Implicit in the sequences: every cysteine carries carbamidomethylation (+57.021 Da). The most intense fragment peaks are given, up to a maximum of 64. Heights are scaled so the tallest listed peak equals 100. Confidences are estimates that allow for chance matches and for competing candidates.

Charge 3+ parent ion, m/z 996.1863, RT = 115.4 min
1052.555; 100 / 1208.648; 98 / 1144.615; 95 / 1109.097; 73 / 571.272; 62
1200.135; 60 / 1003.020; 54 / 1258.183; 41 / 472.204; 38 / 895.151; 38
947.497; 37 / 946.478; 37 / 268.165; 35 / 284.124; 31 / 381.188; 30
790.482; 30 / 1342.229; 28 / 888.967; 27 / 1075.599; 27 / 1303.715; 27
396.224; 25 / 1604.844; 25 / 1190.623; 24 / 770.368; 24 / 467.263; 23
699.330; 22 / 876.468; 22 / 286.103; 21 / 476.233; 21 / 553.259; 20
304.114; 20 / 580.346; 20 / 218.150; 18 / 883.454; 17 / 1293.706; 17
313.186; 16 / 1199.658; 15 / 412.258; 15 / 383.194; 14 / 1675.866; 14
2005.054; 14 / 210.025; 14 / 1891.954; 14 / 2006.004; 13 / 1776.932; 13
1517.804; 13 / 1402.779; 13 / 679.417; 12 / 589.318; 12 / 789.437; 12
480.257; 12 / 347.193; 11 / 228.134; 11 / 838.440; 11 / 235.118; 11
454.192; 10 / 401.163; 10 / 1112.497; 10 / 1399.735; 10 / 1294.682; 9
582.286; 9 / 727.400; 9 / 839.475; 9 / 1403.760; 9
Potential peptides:
- TSDPAVQAIVLDTASDVLDKASSLIEEAK (99%)
Theoretical neutral mass: 2985.5394 Da; Precursor error: -0.8 ppm; Share of listed intensity explained: 88%; Backbone bonds with an ion: 25 of 28; Protein match: Talin-1 (TLN1, Q9Y490); Position in protein: 1142-1170; Precursor neutral mass: 2985.537 Da; Order taken from the database: T1-S2, S23-L24, A28-K29
Peak identities:
- 218.150: y2
- 228.134: VQ internal
- 268.165: PAV internal
- 284.124: DPA internal
- 286.103: b3-H2O
- 304.114: b3
- 313.186: QAI internal
- 347.193: y3
- 383.194: DPAV internal
- 396.224: PAVQ internal
- 401.163: b4
- 412.258: VQAI internal
- 454.192: b5-H2O
- 467.263: PAVQA internal
- 472.204: b5
- 476.233: y4
- 553.259: b6-H2O
- 571.272: b6
- 580.346: PAVQAI internal
- 589.318: y5
- 699.330: b7
- 770.368: b8
- 789.437: y7
- 838.440: y16²⁺
- 876.468: y8
- 883.454: b9
- 888.967: y17²⁺
- 895.151: y26³⁺
- 946.478: y18²⁺
- 947.497: y9
- 1003.020: y19²⁺
- 1052.555: y20²⁺
- 1075.599: y10
- 1109.097: y21²⁺
- 1144.615: y22²⁺
- 1190.623: y11
- 1200.135: y23-NH3²⁺
- 1208.648: y23²⁺
- 1258.183: y24²⁺
- 1293.706: y25²⁺
- 1303.715: y12
- 1342.229: y26²⁺
- 1399.735: y27²⁺
- 1402.779: y13
- 1517.804: y14
- 1604.844: y15
- 1675.866: y16
- 1776.932: y17
- 1891.954: y18
- 2005.054: y19

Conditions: Sampled organism(s): Homo sapiens. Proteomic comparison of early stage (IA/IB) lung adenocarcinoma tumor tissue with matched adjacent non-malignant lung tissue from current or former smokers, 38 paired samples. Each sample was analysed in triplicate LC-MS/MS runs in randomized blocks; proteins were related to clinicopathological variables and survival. Sample details: material: lung tissue; clinical group: adjacent non-malignant lung tissue; method: nanoLC-MS/MS, Q Exactive Plus, data-dependent, label-free. Fragmentation by HCD.